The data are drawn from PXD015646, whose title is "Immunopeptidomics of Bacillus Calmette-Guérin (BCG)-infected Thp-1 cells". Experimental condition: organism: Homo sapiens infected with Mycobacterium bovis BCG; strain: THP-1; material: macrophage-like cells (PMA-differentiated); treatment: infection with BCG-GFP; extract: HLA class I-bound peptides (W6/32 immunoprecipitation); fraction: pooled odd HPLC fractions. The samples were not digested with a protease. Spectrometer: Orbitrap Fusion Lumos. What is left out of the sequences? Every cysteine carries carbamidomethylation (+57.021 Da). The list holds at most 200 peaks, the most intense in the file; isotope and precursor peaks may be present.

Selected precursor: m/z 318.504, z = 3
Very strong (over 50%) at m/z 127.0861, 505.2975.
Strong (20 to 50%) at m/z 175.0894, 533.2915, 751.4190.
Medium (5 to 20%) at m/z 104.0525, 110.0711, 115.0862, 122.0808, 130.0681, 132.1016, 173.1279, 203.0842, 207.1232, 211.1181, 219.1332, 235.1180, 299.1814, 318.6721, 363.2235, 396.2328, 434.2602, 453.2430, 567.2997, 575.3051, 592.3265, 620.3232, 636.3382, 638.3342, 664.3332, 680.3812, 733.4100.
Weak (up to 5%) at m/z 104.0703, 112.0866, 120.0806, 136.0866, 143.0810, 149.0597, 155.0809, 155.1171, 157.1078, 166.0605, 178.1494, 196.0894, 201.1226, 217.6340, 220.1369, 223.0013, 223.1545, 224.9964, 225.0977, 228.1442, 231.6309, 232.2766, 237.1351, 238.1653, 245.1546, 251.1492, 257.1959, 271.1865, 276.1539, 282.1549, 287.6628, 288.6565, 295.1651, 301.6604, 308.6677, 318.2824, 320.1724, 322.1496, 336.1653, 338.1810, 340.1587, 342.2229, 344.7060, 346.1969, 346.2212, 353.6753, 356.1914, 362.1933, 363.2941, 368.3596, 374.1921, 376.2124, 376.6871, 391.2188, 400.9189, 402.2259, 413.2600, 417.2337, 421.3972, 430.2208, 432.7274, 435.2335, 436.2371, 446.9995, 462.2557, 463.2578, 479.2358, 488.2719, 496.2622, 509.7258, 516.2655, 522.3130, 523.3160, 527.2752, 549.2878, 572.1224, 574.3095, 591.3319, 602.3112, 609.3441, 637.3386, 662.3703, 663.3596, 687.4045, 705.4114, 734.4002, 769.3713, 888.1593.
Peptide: AMAARPHSI
ID confidence: 99%
Alternative assignments: nothing close
Modified residues: none
Monoisotopic mass: 952.4913 Da
Matched intensity: 30%
Backbone bonds with an ion: 7 of 8
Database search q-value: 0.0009
Source protein: Heterogeneous nuclear ribonucleoproteins A2/B1 (HNRNPA2B1, P22626)
Location: 78-86
Order taken from the database: A1-M2
Annotation:
- y7+, 751.4190
- a2+, 175.0894
- AAR internal, 299.1814
- immonium M, 104.0525
- y6+, 680.3812
- immonium H, 110.0711
- y2+, 219.1332
- y7-H2O+, 733.4100
- y1+, 132.1016
- b2+, 203.0842
- y4+, 453.2430
- AARP internal, 396.2328
- ARPH internal, 462.2557
- y4-H2O+, 435.2335
- MAAR internal, 430.2208
- y5+, 609.3441
- y6-NH3+, 663.3596
- immonium R-NH3, 112.0866
- PHS internal, 322.1496
- y2-H2O+, 201.1226
- y6-H2O+, 662.3703
- y3+, 356.1914
- y3-H2O+, 338.1810
- y7++, 376.2124
- y5-H2O+, 591.3319
- RPH internal, 391.2188
- y8-H2O++, 432.7274
- ARPH internal isotope, 463.2578
- y4-H2O+ isotope, 436.2371
- y2+ isotope, 220.1369